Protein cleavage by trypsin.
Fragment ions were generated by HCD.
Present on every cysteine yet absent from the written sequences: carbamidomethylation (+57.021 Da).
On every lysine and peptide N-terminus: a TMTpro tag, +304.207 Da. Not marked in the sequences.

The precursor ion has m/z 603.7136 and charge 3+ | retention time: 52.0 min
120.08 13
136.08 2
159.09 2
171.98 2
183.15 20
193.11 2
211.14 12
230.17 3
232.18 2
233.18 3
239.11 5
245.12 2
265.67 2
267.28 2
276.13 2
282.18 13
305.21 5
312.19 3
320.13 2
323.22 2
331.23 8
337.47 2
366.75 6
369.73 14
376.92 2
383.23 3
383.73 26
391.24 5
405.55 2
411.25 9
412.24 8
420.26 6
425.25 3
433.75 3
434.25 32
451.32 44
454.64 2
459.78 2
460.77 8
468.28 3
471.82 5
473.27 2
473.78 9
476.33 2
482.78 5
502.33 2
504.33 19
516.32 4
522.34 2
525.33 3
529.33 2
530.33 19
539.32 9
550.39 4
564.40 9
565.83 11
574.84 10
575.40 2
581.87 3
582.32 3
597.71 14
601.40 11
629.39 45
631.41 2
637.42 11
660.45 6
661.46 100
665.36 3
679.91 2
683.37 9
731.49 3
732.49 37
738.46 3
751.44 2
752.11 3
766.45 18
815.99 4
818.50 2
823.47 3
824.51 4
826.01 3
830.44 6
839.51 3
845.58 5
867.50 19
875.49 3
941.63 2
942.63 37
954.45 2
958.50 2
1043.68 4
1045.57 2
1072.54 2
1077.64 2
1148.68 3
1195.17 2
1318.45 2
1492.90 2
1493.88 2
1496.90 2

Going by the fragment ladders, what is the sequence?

A neutral mass of 1808.119 Da follows from the precursor at m/z 603.7136 with charge 3+.

y series read C-terminus first; origin at water plus a proton (19.018):
y1 451.32: +432.30 = K(+304.21)
y2 564.40: +113.08 = L/I
y3 661.46: +97.06 = P
y4 732.49: +71.03 = A
y5 845.58: +113.09 = L/I
y6 942.63: +97.05 = P
y7 1043.68: +101.05 = T
Delta (MH+ - last y): 765.45 = unidentified residues

b series, reading in from the N-terminus, initial value a proton (1.007):
b2 530.33: +529.32 = a gap that could be P + Q, after taking off the terminal +304.21
b3 629.39: +99.06 = V
b4 766.45: +137.06 = H
b5 867.50: +101.05 = T
b7 1077.64: +210.14 = a gap that could be L/I + P
b8 1148.68: +71.04 = A
Spacing between the final b ion and MH+ minus water: 642.44 = unidentified residues

That gives [529.32]VHTPLAPLK; these steps do not settle the rest. Any L could be I.

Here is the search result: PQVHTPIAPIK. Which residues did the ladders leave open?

(tmtpro)-PQ accounts for the 529.32 gap (calc. 529.318).
Its calculated mass is 1808.117 Da, and the precursor gives 1808.119.

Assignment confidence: high
Annotated peaks: int. PI-CO 183.15 | int. PI 211.14 | int. HT 239.11 | int. PIA 282.18 | cleaved tag 305.21 | int. TPI 312.19 | y3 2+ 331.23 | y4 2+ 366.75 | int. TPIA 383.23 | b4 2+ 383.73 | b5-H2O 2+ 425.25 | b5 2+ 434.25 | y1 451.32 | y6 2+ 471.82 | b6-H2O 2+ 473.78 | b6 2+ 482.78 | a2 502.33 | y7 2+ 522.34 | b2 530.33 | b7 2+ 539.32 | y2 564.40 | b8-H2O 2+ 565.83 | b8 2+ 574.84 | y8-H2O 2+ 581.87 | precursor-H2O 3+ 597.71 | a3 601.40 | b3 629.39 | y3 661.46 | b10 2+ 679.91 | y4 732.49 | a4 738.46 | b4 766.45 | a5 839.51 | y5 845.58 | b5 867.50 | y6 942.63 | y7 1043.68 | b7 1077.64 | b8 1148.68